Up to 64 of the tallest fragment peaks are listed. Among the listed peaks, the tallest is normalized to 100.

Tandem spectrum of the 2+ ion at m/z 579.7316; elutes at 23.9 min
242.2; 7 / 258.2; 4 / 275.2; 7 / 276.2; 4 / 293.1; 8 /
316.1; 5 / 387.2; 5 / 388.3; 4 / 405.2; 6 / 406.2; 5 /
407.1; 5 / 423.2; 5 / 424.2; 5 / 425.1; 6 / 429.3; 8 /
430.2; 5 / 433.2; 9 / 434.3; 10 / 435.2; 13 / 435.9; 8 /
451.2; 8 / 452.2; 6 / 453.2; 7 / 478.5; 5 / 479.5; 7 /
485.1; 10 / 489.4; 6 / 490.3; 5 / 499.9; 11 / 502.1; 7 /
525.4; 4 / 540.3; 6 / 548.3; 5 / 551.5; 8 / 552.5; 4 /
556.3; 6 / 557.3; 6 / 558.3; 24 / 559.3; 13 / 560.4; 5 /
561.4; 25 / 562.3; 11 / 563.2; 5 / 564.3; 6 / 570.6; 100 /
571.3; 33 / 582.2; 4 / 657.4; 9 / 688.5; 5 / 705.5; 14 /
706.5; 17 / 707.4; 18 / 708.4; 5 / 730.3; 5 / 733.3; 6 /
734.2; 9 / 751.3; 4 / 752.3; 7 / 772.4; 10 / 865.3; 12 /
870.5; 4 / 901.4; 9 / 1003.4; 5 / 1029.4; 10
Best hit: C(+57.02)PEDVELC(+57.02)H, 99%
Modified residues: carbamidomethylation on C1 and carbamidomethylation on C8
Mass error: +0.4 ppm
Matched intensity: 35%
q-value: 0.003
Precursor neutral mass: 1157.449 Da
Cleavage: one end was not made by the enzyme
Stretches of unproven order: none
Assignments: b2 (258.2), y2 (316.1), b3 (387.2), y3 (429.3), y7²⁺ (451.2), y8²⁺ (499.9), b4 (502.1), y4-H2O (540.3), y4 (558.3), precursor-H2O²⁺ (570.6), y5 (657.4), b6 (730.3), y6 (772.4), y7 (901.4), b8 (1003.4)

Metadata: Sample conditions: run type: standard; material: synthetic tryptic peptide pool. Fragmentation was carried out by CID, with Orbitrap Fusion ETD as the instrument. Expect fragment mass errors of up to 0.5 m/z. Source: synthetic peptides.